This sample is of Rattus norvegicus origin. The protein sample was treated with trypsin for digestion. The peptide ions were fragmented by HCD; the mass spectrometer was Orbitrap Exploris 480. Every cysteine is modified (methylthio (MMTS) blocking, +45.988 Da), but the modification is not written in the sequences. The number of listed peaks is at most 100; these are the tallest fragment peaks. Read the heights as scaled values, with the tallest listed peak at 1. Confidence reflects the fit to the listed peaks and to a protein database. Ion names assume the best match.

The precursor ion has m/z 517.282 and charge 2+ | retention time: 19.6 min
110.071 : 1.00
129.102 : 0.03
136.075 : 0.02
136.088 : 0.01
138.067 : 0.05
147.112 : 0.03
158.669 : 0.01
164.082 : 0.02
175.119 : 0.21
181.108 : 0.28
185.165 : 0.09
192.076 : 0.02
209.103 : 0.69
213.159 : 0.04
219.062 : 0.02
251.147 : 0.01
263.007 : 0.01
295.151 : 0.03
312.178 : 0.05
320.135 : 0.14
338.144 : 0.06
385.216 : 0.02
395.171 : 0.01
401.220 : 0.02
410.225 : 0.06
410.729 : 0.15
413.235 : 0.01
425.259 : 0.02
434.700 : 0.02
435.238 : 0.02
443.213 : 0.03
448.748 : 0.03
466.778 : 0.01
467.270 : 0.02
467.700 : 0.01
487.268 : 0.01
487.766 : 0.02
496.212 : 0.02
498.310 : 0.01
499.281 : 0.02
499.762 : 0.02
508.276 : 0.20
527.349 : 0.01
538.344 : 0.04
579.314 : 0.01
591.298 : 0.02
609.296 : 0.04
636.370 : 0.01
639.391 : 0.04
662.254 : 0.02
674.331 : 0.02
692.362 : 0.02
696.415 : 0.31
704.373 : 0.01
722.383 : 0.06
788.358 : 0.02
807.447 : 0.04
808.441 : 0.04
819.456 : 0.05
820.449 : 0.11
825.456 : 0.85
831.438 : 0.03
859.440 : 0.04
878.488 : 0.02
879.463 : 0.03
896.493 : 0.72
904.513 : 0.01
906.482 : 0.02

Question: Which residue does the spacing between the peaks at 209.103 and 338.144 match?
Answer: Spacing 129.041 -> glutamate (E), residue mass 129.043.

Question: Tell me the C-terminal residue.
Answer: It is arginine (R).

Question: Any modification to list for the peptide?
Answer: No reportable modification.

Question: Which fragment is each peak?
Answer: immonium H (110.071), y1 (175.119), a2 (181.108), b2 (209.103), y2-NH3 (295.151), y2 (312.178), b3-H2O (320.135), b3 (338.144), b4 (395.171), y7²⁺ (413.235), y3 (425.259), y8²⁺ (448.748), b5 (496.212), precursor-H2O²⁺ (508.276), y4 (538.344), b6 (609.296), y5 (639.391), y6 (696.415), b7-H2O (704.373), b7 (722.383), y7-H2O (807.447), y7-NH3 (808.441), y7 (825.456), b8 (859.440), y8-H2O (878.488), y8-NH3 (879.463), y8 (896.493)

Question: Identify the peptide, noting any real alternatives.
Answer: HAEGTILHR - 0.99

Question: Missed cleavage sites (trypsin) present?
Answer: No site was missed.

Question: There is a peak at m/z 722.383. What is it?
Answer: m/z 722.383 is labelled b7, which refers to the first 7 residues (HAEGTIL), charge 1+.